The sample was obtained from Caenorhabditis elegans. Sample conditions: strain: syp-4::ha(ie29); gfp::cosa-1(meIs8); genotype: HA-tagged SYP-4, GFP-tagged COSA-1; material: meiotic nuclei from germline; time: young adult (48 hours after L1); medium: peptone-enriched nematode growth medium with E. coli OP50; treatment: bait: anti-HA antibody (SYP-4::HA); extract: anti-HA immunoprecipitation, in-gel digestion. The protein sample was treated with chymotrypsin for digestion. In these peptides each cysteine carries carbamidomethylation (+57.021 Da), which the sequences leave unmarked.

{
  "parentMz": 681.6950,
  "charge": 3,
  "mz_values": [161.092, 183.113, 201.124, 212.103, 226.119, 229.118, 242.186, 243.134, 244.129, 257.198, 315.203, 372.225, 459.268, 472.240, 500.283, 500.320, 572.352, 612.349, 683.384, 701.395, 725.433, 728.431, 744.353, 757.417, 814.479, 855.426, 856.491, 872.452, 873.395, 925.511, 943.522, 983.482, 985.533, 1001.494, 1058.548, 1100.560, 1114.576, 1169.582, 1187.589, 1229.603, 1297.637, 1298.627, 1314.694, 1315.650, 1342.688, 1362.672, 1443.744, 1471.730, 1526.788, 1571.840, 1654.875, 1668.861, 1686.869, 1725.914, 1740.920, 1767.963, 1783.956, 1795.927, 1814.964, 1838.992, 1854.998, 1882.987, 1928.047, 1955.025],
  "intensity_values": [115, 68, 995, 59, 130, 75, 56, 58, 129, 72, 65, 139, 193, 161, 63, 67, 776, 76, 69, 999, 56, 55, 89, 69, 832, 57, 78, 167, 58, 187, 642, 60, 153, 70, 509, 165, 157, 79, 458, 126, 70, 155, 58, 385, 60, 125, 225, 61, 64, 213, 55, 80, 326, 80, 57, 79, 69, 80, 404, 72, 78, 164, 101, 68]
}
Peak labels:
701.395: y7
201.124: a2
814.479: y8
572.352: y6
943.522: y9
1058.548: y10
1187.589: y11
1814.964: y16
1315.650: y12
1686.869: y15
1443.744: y13
1571.840: y14
459.268: y5
925.511: y9-H2O
1100.560: b9
1882.987: b16
472.240: b4
1298.627: y12-NH3
985.533: b8
372.225: int KDK
244.129: int KD
1229.603: b10
161.092: y2
1928.047: y17
1668.861: y15-H2O
1169.582: y11-H2O
1854.998: a16
856.491: b7
229.118: b2
257.198: int KK
1297.637: y12-H2O
683.384: y7-H2O
500.320: int KDKK
500.283: int DKKQ
1471.730: b12
1342.688: b11
1314.694: a11
243.134: int EL
1740.920: b14
242.186: int LK
728.431: b6
Sequence: DLKDKKQEDELEIRAAAA
ID confidence: 99%
Other candidates: nothing close
PTMs: none | Matched intensity: 84% | Organism: Caenorhabditis elegans